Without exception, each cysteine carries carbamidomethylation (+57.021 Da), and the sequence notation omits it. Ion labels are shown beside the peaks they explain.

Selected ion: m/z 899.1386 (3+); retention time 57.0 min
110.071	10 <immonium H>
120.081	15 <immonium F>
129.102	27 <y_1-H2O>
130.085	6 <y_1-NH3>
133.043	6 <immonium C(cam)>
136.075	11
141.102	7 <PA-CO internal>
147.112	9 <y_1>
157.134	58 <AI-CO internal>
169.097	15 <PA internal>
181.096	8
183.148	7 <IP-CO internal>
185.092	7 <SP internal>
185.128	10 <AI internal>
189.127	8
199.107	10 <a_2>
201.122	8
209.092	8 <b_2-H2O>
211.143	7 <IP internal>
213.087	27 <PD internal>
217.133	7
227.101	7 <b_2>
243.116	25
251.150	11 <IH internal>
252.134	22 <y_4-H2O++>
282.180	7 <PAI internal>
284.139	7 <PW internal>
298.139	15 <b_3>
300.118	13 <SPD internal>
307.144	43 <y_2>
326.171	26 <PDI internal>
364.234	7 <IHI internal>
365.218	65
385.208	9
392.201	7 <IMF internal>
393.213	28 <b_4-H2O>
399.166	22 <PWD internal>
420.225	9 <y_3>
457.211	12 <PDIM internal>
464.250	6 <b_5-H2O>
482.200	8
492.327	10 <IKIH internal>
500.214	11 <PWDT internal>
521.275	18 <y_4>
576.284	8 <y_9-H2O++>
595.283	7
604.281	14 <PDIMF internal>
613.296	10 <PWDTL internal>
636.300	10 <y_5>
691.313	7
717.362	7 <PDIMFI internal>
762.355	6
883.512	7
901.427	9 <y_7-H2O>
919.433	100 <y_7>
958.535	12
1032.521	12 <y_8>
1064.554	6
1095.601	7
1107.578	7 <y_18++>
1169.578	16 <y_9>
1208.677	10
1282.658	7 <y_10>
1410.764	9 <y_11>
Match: EPAIASPDIMFIKIHIPWDTLCK [0.99]
Modifications: only the fixed ones; Chemical formula: C125H195N29O33S2; Calculated mass: 2694.3914 Da; Precursor mass error: +1.0 ppm; Backbone bonds with an ion: 13 of 22

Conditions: Sample details: run type: standard. Fragmentation = HCD. Sample: chemically synthesised peptides.